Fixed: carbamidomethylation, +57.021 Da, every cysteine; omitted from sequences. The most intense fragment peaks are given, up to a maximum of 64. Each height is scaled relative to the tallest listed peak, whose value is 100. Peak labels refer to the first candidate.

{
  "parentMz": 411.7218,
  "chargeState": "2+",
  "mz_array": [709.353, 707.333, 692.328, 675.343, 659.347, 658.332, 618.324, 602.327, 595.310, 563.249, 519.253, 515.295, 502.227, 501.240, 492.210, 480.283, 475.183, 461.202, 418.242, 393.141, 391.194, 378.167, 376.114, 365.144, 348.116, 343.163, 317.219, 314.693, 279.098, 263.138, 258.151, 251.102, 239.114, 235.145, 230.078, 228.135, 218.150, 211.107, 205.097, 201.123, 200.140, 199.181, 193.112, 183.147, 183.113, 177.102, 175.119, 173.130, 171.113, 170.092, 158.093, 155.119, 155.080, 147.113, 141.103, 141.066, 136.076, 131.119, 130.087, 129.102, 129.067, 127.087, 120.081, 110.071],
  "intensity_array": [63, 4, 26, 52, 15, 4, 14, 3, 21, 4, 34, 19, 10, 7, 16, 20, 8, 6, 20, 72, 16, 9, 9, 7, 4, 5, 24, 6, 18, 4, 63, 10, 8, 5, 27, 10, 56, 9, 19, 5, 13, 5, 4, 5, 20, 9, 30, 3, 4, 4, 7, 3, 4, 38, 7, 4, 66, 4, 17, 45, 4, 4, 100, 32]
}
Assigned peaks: y1 +K (147.113), y3 +LG (317.219), y4 +Y (480.283), y5 +D (595.310), b1 +[Acetyl]-K (171.113), b2 +G (228.135), b3 +D (343.163), y1-18 (129.102), y1-17 (130.087), b2-17 (211.107), a2 (200.140), imm. Y (136.076)
Candidate: [Acetyl]-KGDYLGK, moderate, 80%
Precursor neutral mass: 821.429 Da

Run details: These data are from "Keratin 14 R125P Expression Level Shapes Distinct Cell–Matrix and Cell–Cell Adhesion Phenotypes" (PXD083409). Species sampled: Homo sapiens. The sample: material: integrin adhesion complexes from keratinocytes; time: 72 h culture; extract: DTBP-crosslinked integrin adhesion complex isolation, in-gel trypsin digestion. The peptides result from digestion with trypsin. Mass spectrometer: Q Exactive HF.